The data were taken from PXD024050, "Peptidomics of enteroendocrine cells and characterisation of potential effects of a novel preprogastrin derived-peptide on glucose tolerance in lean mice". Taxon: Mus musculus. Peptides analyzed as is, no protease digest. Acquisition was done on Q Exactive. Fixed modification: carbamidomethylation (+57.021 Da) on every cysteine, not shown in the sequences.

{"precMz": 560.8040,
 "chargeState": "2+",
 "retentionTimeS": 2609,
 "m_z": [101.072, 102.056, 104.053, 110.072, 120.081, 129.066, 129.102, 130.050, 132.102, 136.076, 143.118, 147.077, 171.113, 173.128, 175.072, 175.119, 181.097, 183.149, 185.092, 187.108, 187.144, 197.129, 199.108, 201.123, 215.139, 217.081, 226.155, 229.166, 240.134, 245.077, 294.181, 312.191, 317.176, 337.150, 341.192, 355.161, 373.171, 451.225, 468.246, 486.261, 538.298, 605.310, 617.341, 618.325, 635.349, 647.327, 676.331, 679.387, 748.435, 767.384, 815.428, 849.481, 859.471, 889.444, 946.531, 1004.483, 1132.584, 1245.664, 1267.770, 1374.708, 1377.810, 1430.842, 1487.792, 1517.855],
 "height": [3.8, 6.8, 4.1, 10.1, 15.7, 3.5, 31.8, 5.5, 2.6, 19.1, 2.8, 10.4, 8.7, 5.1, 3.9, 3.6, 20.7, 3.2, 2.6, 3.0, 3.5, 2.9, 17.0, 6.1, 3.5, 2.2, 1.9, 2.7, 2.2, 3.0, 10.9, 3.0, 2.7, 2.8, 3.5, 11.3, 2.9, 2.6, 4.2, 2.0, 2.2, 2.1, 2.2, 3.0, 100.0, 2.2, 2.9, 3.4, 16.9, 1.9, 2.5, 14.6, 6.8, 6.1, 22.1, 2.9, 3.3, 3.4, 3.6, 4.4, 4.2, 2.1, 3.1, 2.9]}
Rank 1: SSPTIPSRLY (secure, 99%)
Molecular formula: C50H81N13O16; Theoretical neutral mass: 1119.5924 Da; Bond coverage: 5 of 9; Protein match: Cytochrome b-c1 complex subunit 9 (Uqcr10, Q8R1I1); Residues the ladder does not order: S7-Y10
Fragment matches:
  538.298 y_4
  635.349 y_5
  748.435 y_6
  849.481 y_7
  946.531 y_8
  175.072 b_2
  373.171 b_4
  486.261 b_5
  617.341 y_5-H2O
  618.325 y_5-NH3
  355.161 b_4-H2O
  468.246 b_5-H2O
  147.077 a_2
  171.113 PT-CO internal
  181.097 PT-H2O internal
  185.092 SP internal
  187.144 TI-CO internal
  197.129 TI-H2O internal
  199.108 PT internal
  215.139 TI internal
  294.181 PTI-H2O internal
  312.191 PTI internal
  341.192 PSR internal
  136.076 imm(Y)